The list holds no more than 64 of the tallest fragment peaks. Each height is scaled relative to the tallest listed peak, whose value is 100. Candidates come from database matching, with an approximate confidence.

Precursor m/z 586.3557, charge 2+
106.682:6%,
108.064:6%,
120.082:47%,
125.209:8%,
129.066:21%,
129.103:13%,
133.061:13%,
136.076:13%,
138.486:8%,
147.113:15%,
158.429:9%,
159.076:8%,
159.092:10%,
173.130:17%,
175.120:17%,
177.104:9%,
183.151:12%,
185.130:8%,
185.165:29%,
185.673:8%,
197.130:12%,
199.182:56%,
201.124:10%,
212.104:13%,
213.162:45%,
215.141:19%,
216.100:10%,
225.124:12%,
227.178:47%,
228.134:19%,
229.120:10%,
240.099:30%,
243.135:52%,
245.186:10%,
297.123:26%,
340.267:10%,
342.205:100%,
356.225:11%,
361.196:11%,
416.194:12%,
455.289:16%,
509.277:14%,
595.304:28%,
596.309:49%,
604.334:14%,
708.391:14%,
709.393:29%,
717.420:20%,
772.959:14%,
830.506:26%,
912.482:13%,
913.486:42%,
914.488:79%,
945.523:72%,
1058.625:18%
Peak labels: y1 147.113, y5 604.334, y6 717.420, y7 830.506, y8 945.523, y9 1058.625, b2 227.178, b3 342.205, b4 455.289, y1-H2O 129.103, a2 199.182
Ranked matches:
- ILDLLENITK (very strong, 99%)
Modified residues: none; Calculated mass: 1170.6860 Da; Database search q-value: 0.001; Measured neutral mass: 1170.697 Da; Residues the ladder does not order: E6-T9

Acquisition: Digestion of the proteins employed trypsin. Tandem mass spectra were obtained on Orbitrap Fusion Lumos by means of HCD fragmentation.